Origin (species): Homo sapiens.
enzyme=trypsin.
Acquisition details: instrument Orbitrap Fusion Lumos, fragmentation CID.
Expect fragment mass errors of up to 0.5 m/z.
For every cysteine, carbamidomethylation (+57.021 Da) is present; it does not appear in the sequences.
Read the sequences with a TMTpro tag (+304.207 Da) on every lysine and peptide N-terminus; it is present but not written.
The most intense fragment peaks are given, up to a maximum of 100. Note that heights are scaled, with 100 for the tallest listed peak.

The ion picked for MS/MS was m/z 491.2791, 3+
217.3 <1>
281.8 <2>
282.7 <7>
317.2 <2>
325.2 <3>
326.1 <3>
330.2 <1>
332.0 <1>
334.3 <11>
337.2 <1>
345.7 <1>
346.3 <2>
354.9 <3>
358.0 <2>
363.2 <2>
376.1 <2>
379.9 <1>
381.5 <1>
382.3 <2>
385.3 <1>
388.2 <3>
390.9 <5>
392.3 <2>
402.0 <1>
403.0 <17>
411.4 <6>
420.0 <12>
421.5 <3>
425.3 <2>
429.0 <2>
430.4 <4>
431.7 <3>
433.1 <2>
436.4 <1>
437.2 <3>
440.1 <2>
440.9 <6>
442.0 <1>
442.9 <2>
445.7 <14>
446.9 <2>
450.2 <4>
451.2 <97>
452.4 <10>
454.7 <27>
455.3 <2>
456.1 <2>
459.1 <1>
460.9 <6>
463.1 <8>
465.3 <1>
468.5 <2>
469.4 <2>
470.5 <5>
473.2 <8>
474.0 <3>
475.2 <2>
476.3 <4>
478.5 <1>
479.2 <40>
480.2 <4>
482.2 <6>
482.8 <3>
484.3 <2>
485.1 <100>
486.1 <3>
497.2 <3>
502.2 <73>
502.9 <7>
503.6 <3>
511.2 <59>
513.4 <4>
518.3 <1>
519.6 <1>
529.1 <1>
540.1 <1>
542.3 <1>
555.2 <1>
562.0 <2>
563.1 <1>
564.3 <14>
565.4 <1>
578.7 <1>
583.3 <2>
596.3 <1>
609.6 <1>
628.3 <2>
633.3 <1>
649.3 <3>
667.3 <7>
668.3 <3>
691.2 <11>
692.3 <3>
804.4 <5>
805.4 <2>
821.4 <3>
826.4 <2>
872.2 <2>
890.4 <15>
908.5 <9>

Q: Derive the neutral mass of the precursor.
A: (m/z − 1.00728) × 3 = 1470.815 Da.

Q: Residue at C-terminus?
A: Lysine, K.

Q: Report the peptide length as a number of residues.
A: Its length is 9 residues.

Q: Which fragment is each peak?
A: 451.2 = y1 +K; 564.3 = y2 +L; 513.4 = y7++; 376.1 = b1 +A; 649.3 = b4 +ASD; 821.4 = b6 +DG; 908.5 = b7 +S; 454.7 = b7++; 511.2 = b8++ +L; 691.2 = y4-NH3; 890.4 = b7-H2O; 445.7 = b7-H2O++; 502.2 = b8-H2O++; 485.1 = precursor-H2O+++; 565.4 = y2 M+1; 692.3 = y4-NH3 M+1

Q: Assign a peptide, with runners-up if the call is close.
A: AASDDGSLK (high)

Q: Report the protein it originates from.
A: Unconventional myosin-XVIIIa (MYO18A, Q92614), residues 1996 to 2004.

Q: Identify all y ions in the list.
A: y1, y2 and y7.